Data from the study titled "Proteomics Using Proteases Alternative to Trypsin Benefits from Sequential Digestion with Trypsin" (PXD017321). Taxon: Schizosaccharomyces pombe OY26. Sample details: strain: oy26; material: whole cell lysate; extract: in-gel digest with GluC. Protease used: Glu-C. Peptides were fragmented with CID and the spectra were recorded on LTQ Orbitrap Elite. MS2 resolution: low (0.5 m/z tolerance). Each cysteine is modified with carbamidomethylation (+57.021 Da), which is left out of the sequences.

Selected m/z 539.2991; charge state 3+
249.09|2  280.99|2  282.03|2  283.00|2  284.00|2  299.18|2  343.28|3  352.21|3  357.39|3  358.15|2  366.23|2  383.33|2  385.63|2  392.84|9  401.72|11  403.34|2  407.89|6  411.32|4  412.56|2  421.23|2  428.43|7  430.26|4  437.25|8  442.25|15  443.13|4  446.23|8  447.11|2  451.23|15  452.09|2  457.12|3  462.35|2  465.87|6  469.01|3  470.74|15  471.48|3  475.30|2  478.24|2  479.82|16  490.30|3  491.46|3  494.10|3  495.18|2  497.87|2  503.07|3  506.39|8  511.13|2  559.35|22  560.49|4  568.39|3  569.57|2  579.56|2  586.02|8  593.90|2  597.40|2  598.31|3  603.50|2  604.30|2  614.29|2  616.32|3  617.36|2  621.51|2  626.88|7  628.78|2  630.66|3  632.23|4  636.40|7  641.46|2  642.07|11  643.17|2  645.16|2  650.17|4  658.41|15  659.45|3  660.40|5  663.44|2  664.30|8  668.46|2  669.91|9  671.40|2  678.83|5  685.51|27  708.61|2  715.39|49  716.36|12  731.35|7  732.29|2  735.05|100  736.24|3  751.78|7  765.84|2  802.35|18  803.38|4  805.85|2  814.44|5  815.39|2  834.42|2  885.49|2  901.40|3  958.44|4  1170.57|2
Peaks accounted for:
ion	m/z
y4	446.23
y5	559.35
y6	658.41
y7	715.39
y8	814.44
y8^2	407.89
y9	885.49
b5	632.23
b6	731.35
b7	802.35
b7^2	401.72
b8	901.40
b8^2	451.23
b9	958.44
b9^2	479.82
b11	1170.57
b14^2	735.05
b7-H2O^2	392.84
b8-H2O^2	442.25
b9-H2O^2	470.74
y13^2 or b13^2	685.51
y4 13C	447.11
y5 13C	560.49
y6 13C	659.45
y7 13C	716.36
b6 13C	732.29
b7 13C	803.38
y8 13C	815.39
Suggested sequence: DMRQTVAVGVIKAVE
Estimated confidence: 0.99
Mods: none | Molecular formula: C69H122N20O22S | Mass error: -0.5 ppm | Intensity explained: 62% | Observed mass: 1614.875 Da | Peptide ends: one end was not made by the enzyme | Stretches of unproven order: D1-T5, K12-V14